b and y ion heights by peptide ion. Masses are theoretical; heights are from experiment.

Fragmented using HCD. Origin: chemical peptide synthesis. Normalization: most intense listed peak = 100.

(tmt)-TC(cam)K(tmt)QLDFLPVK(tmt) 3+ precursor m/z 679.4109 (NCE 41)
286.702 3 y3 2+
331.218 5 b1
376.276 36 y1
424.757 4 b3 2+
475.344 10 y2
488.786 13 b4 2+
491.249 3 b2
545.328 5 b5 2+
572.397 67 y3
602.842 100 b6 2+
676.376 19 b7 2+
685.481 8 y4
732.918 7 b8 2+
832.549 8 y5
848.506 2 b3
947.576 4 y6
976.565 4 b4
1060.660 2 y7
1089.649 1 b5
1204.676 11 b6
1351.744 4 b7
1464.828 2 b8

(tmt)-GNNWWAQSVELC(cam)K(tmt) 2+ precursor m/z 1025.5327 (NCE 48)
287.192 32 b1
376.276 27 y1
401.235 51 b2
515.278 100 b3
536.306 22 y2
649.390 10 y3
701.357 36 b4
778.433 5 y4
877.501 1 y5
887.436 12 b5
958.473 6 b6
964.534 1 y6
1086.532 2 b7
1173.564 1 b8

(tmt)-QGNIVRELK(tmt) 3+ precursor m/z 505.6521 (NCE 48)
358.229 23 b1
376.276 39 y1
415.250 22 b2
437.290 2 y5 2+
449.277 8 b6 2+
489.360 22 y2
513.798 4 b7 2+
529.293 100 b3
570.340 1 b8 2+
618.402 17 y3
642.377 29 b4
741.446 8 b5

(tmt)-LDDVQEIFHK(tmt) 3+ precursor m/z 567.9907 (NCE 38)
257.171 86 y2 2+
330.705 29 y3 2+
343.254 5 b1
376.276 100 y1
387.247 6 y4 2+
451.768 3 y5 2+
458.281 12 b2
513.335 88 y2
515.798 1 y6 2+
565.332 3 y7 2+
573.308 88 b3
660.403 56 y3
663.848 1 b9 2+
672.377 52 b4
773.487 9 y4
800.435 32 b5
902.530 7 y5
929.478 52 b6
1042.562 11 b7
1189.630 4 b8

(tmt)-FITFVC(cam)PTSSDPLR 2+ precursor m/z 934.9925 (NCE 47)
175.119 76 y1
288.203 5 y2
377.239 63 b1
385.256 100 y3
490.323 23 b2
591.370 24 b3
738.439 11 b4
837.507 4 b5
872.447 1 y8

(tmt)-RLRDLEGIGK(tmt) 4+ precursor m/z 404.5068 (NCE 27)
188.642 3 y1 2+
217.152 8 y2 2+
257.499 23 b4 3+
273.694 1 y3 2+
328.232 1 b3 2+
338.208 12 b6 3+
357.215 43 b7 3+
376.276 15 y1
385.745 7 b4 2+
394.910 17 b8 3+
413.917 7 b9 3+
433.297 100 y2
506.809 9 b6 2+
535.319 74 b7 2+
546.381 2 y3
591.861 6 b8 2+
603.403 5 y4
845.529 3 y6

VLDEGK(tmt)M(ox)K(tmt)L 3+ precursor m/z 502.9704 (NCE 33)
132.102 1 y1
213.160 14 b2
328.187 7 b3
489.360 6 y2
497.330 5 y4 2+
525.841 27 y5 2+
590.362 24 y6 2+
636.395 5 y3
647.876 100 y7 2+
704.418 21 y8 2+

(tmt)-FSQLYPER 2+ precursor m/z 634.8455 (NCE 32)
175.119 100 y1
377.239 30 b1
401.214 30 y3
464.271 10 b2
592.329 40 b3
705.413 80 b4
868.477 100 b5
892.452 50 y7
1094.572 50 b7

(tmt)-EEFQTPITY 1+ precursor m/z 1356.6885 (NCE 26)
359.213 3 b1
488.255 7 b2
493.266 4 y4
594.313 2 y5
635.324 10 b3
763.382 36 b4
864.430 100 b5
961.483 2 b6
1074.567 27 b7
1175.615 24 b8